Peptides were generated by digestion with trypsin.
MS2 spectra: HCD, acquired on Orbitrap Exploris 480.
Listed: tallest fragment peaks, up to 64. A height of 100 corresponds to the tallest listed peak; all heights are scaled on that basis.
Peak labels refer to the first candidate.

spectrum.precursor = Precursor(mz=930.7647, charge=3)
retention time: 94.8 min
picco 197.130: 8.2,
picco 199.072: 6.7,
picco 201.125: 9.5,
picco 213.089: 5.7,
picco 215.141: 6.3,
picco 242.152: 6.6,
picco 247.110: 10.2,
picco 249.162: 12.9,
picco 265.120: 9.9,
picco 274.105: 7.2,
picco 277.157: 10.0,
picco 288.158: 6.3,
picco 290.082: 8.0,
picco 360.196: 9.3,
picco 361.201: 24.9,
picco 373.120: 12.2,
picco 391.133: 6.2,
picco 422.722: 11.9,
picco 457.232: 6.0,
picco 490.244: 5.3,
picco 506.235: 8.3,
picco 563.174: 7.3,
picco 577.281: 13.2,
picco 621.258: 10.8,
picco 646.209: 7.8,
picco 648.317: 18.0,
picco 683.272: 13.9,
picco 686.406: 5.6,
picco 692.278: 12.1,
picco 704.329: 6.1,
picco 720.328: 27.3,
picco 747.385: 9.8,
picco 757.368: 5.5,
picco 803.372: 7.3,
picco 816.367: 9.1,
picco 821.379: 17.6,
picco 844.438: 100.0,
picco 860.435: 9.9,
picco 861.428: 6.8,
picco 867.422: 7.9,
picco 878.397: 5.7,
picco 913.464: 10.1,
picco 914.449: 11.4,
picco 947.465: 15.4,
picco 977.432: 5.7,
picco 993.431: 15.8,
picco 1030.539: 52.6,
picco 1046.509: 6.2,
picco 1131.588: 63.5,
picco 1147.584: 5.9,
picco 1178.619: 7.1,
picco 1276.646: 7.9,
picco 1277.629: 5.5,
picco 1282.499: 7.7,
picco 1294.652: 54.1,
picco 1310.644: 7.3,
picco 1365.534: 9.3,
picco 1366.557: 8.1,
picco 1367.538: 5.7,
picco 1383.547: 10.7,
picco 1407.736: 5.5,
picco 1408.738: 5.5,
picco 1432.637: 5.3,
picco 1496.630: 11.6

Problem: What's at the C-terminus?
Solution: Arginine, R.

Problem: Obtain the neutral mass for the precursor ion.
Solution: The m/z less the proton mass (1.00728), all multiplied by 3, is 2789.272 Da.

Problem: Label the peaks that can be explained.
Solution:
361.201  y2 +WR
490.244  y3 +E
577.281  y4 +S
648.317  y5 +A
747.385  y6 +V
844.438  y7 +P
422.722  y7(2+)
1030.539  y9 +VS
1131.588  y10 +T
1294.652  y11 +Y
1407.736  y12 +L
506.235  b4
621.258  b5 +D
720.328  b6 +V
821.379  b7 +T
878.397  b8 +G
993.431  b9 +D
1282.499  b11 +C[+57.0215]E
1383.547  b12 +T
692.278  b12(2+)
1496.630  b13 +L
913.464  y8-18
914.449  y8-17
457.232  y8-18(2+)
1276.646  y11-18
1277.629  y11-17
803.372  b7-18
1365.534  b12-18
683.272  b12-18(2+)
1432.637  b13-64
197.130  internal PV
201.125  internal VT
215.141  internal TL
247.110  internal YT-18
249.162  internal LY-28
265.120  internal YT
274.105  internal TGD
277.157  internal LY
288.158  internal TVS
290.082  internal C[+57.0215]E
373.120  internal C[+57.0215]ET-18
391.133  internal C[+57.0215]ET
1408.738  y12 M+1

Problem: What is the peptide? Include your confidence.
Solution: KM[+15.9949]ETDVTGDC[+57.0215]ETLYTVSPVASEWR
Estimated probability: 99%
Competing matches: -